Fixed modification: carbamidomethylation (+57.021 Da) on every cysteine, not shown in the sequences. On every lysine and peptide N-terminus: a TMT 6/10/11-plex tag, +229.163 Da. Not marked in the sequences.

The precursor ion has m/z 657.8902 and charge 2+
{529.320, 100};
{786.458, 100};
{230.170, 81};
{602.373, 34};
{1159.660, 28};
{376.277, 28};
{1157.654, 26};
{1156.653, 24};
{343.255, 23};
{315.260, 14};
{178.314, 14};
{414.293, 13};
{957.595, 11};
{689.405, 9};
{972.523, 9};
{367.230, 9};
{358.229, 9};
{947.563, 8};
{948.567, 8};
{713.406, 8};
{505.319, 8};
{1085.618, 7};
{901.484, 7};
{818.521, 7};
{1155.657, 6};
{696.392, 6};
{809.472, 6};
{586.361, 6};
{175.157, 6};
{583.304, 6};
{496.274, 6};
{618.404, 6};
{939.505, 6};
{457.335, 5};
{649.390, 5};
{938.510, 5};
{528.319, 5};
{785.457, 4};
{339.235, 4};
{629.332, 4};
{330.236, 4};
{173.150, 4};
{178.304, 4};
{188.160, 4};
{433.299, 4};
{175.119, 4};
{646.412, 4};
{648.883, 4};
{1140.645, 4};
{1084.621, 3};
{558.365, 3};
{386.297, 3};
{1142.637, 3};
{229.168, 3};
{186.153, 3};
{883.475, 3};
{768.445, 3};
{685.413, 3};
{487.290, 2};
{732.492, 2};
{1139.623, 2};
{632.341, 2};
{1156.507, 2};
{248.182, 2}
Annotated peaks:
  376.277 y1 +K
  505.319 y2 +E
  602.373 y3 +P
  689.405 y4 +S
  786.458 y5 +P
  901.484 y6 +D
  972.523 y7 +A
  343.255 b1 +L
  414.293 b2 +A
  529.320 b3 +D
  713.406 b5 +PS
  939.505 b7 +PE
  768.445 y5-18
  883.475 y6-18
  315.260 a1
  386.297 a2
  685.413 a5
  648.883 p-18^2
  230.170 whole tag
  649.390 p-18^2 M+1
Putative IDs:
* LADPSPEK, high
PTMs: only the fixed ones
Calculated mass: 1313.7597 Da
Backbone bonds with an ion: 7 of 7
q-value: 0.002
Cleavage: one end was not made by the enzyme

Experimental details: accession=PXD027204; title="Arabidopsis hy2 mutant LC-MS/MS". Organism: Arabidopsis thaliana. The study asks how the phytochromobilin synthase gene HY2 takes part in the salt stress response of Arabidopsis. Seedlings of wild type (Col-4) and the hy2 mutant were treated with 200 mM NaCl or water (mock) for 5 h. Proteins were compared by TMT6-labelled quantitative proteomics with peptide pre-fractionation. Recorded for this sample: strain: Col-4; material: seedlings; genotype: wild type; medium: half-strength Murashige and Skoog, 1% sucrose, agar; fraction: 5. The proteins underwent trypsin digestion. Fragment spectra were generated by HCD and measured on Orbitrap Fusion Lumos.